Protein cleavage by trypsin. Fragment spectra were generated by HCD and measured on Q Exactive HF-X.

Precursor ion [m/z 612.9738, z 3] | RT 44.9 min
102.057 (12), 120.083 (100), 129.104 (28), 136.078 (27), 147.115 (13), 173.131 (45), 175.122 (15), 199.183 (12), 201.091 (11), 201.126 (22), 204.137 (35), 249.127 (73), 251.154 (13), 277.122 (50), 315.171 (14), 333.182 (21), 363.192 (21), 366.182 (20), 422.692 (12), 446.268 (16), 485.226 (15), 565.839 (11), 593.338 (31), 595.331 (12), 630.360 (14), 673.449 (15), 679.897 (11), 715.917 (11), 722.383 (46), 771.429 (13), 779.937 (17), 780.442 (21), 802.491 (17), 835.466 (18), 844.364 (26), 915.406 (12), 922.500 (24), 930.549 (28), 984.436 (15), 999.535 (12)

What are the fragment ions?
y1 (147.115); y2 (204.137); y3 (333.182); y4 (446.268); y5 (593.338); y6 (722.383); y7 (835.466); y8 (922.500); b4 (485.226); b9++ (422.692); b10 (915.406); y1-H2O (129.104); y3-H2O (315.171); b11-H2O (984.436); internal-IS-CO (173.131); internal-IS (201.126); internal-EF-CO (249.127); internal-HI (251.154); internal-EF (277.122); imm. E (102.057); imm. F (120.083)

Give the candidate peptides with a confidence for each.
M[+15.9949]SHISTGGGASLEFIEGK (prob. 99%)

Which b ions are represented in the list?
b4, b9 and b10.